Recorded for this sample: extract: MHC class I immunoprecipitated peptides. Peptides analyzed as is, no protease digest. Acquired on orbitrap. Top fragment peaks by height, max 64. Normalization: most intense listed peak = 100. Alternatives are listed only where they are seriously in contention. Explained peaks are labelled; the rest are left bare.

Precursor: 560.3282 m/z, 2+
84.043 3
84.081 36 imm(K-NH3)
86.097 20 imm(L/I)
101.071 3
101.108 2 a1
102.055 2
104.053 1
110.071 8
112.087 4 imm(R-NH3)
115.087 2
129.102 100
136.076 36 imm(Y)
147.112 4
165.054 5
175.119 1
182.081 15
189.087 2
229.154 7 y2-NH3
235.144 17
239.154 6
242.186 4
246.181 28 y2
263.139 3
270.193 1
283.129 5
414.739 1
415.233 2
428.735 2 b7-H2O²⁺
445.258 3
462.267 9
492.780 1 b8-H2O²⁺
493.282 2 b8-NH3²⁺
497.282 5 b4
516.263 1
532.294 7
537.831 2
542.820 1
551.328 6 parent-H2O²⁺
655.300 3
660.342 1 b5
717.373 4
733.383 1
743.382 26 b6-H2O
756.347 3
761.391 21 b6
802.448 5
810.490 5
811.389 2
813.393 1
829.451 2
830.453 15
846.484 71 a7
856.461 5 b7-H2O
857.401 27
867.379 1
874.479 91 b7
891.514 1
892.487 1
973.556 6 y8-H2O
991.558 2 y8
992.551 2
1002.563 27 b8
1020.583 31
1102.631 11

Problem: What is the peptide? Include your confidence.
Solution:
#1 KPRDYTIKV [firm]

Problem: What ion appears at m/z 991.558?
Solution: The identity of the m/z 991.558 peak is y8: the last 8 residues (PRDYTIKV), charge 1+.

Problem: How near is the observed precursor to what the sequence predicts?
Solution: theoretical_mz=560.3297; error=-2.6 ppm.